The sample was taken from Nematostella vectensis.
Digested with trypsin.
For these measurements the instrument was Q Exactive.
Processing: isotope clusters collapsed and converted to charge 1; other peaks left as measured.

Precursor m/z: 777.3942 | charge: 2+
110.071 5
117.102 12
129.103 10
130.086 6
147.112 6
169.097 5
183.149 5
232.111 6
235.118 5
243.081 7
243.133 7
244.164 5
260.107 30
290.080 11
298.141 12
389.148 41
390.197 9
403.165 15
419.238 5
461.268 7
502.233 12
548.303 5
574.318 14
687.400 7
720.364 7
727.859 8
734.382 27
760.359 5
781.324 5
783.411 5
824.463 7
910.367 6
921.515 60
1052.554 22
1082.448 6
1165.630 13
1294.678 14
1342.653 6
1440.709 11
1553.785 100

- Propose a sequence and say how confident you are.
  VC[+57.0215]EIMPHIAINEK
Certainty: confident
Not ruled out: none close

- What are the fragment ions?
  147.11: y1 +K; 390.20: y3 +NE; 574.32: y5 +AI; 687.40: y6 +I; 824.46: y7 +H; 921.52: y8 +P; 1052.55: y9 +M; 1165.63: y10 +I; 1294.68: y11 +E; 727.86: y12 2+ +C[+57.0215]; 260.11: b2 +VC[+57.0215]; 389.15: b3 +E; 502.23: b4 +I; 129.10: y1-H2O; 130.09: y1-NH3; 232.11: a2; 1553.79: precursor; 235.12: PH internal; 243.13: EI internal; 290.08: C[+57.0215]E internal; 403.17: C[+57.0215]EI internal; 419.24: PHIA internal; 110.07: imm(H)

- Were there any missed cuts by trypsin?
  Missed sites: 0.

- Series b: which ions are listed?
  b2, b3 and b4.

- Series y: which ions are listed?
  y1, y3, y5, y6, y7, y8, y9, y10, y11 and y12.

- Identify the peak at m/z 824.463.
  Ion: y7. m/z: 824.463. Corresponds to the last 7 residues (HIAINEK), charge 1+.